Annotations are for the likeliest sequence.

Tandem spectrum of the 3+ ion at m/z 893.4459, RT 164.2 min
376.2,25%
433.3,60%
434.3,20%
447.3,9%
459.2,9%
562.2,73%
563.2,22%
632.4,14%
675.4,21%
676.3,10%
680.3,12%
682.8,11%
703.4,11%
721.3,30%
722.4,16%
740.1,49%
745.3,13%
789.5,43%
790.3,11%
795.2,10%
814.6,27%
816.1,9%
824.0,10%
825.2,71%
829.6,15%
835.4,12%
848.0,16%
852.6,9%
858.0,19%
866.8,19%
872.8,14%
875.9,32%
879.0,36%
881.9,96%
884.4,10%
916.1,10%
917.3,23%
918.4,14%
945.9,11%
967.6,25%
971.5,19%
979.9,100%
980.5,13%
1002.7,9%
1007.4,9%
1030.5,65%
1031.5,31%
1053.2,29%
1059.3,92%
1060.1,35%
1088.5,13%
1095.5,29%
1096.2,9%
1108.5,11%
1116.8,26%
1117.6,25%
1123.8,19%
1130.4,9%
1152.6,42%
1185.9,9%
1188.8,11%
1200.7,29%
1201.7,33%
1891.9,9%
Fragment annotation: 376.2 -> y1, 433.3 -> y2, 562.2 -> y3, 675.4 -> y4, 789.5 -> y5, 740.1 -> y10 2+, 825.2 -> y12 2+, 881.9 -> y13 2+, 979.9 -> y15 2+, 1053.2 -> y16 2+, 459.2 -> b4, 721.3 -> b6, 917.3 -> b8, 1030.5 -> b9, 1200.7 -> b11, 945.9 -> b16 2+, 1002.7 -> b17 2+, 1059.3 -> b18 2+, 1123.8 -> b19 2+, 816.1 -> y12-H2O 2+, 703.4 -> b6-H2O, 434.3 -> y2 M+1, 563.2 -> y3 M+1, 676.3 -> y4 M+1, 722.4 -> b6 M+1, 918.4 -> b8 M+1, 1031.5 -> b9 M+1
Hits: {"SELEDFPVLGIDC[Carbamidomethyl]EWVNLEGK[TMT6plex]": "confident"}
Modifications: carbamidomethylation on C13 and a TMT 6/10/11-plex tag on K21
Error: +0.4 ppm
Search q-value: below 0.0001
From protein: Exonuclease 3'-5' domain-containing protein 2 (EXD2, Q9NVH0)
Protein positions: 97-117
Order not shown by the fragments: S1-E4, P7-V8, G10-I11, D12-V16

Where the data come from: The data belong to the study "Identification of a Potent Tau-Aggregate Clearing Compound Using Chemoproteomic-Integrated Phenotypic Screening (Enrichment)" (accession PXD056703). Sample species: Homo sapiens. Recorded for this sample: strain: SH-SY5Y; material: cell lysate; extract: streptavidin enrichment of probe-labelled proteins. enzyme=trypsin. The fragmentation method was CID, and the measurements were made on Orbitrap Fusion Lumos. Low-resolution MS/MS; allow 0.5 m/z on fragment masses.